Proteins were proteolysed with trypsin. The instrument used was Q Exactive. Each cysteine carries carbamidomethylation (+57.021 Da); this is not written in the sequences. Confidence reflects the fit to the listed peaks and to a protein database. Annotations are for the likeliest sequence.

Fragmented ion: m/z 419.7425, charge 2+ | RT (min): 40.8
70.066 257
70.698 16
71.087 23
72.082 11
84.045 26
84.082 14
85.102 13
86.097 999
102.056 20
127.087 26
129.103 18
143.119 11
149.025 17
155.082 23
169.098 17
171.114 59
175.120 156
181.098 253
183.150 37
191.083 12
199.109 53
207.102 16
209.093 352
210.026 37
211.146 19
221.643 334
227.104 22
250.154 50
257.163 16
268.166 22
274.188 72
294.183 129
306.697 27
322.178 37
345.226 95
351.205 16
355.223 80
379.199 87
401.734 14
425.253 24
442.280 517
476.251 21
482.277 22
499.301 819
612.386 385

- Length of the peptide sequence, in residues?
  8 residues.

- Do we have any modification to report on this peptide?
  None.

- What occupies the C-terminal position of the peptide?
  That is arginine (R).

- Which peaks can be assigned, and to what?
  - y1 +R, 175.120
- y2 +V, 274.188
- y3 +A, 345.226
- y4 +P, 442.280
- y4²⁺, 221.643
- y5 +G, 499.301
- y5²⁺, 250.154
- y6 +L, 612.386
- y6²⁺, 306.697
- y7²⁺ +P, 355.223
- b2 +EP, 227.104
- y2-NH3, 257.163
- y4-NH3, 425.253
- y5-NH3, 482.277
- b2-H2O, 209.093
- b3-H2O, 322.178
- b4-H2O, 379.199
- b5-H2O, 476.251
- a1, 102.056
- a2, 199.109
- internal GP-CO, 127.087
- internal LG-CO, 143.119
- internal GP, 155.082
- internal PA, 169.098
- internal LG, 171.114
- internal PL-CO, 183.150
- internal PL, 211.146
- internal PLG, 268.166
- imm P, 70.066
- imm V, 72.082
- imm E-H2O, 84.045
- imm L/I, 86.097

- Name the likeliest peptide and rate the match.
  EPLGPAVR - 99%